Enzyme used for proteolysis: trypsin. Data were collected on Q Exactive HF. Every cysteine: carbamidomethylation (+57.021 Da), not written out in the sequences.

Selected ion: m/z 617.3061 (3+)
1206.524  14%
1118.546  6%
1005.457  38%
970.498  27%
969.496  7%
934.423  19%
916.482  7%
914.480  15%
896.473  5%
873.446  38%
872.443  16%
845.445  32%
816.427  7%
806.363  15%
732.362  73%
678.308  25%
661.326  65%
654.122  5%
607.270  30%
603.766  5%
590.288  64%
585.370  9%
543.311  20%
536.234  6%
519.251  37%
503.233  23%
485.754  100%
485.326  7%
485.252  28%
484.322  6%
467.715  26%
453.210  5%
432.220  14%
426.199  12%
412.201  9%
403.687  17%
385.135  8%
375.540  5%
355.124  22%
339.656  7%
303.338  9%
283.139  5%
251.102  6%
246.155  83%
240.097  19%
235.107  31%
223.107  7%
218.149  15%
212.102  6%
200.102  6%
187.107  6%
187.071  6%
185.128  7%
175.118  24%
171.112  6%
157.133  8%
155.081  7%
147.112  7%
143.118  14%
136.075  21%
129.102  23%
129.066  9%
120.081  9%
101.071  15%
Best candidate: KDYEAAQQALAAASADAR (confidence 0.99)
PTMs: none
Molecular formula: C77H124N24O29
Calculated monoisotopic mass: 1848.8966 Da
Precursor error: -0.1 ppm
Bond coverage: 13 of 17
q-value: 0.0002
Observed mass: 1848.896 Da
Residues whose order the peaks leave open: K1-E4, A15-D16
Matched peaks: 101.071 immonium Q; 136.075 immonium Y; 157.133 AL-CO internal; 175.118 y1; 185.128 AL internal; 187.071 AD internal; 200.102 AQ internal; 246.155 y2; 339.656 b6^2; 403.687 b7^2; 432.220 y4; 467.715 b8^2; 503.233 b9^2; 519.251 y5; 536.234 b4; 590.288 y6; 607.270 b5; 661.326 y7; 678.308 b6; 732.362 y8; 806.363 b7; 845.445 y9; 916.482 y10; 934.423 b8; 1005.457 b9; 1118.546 b10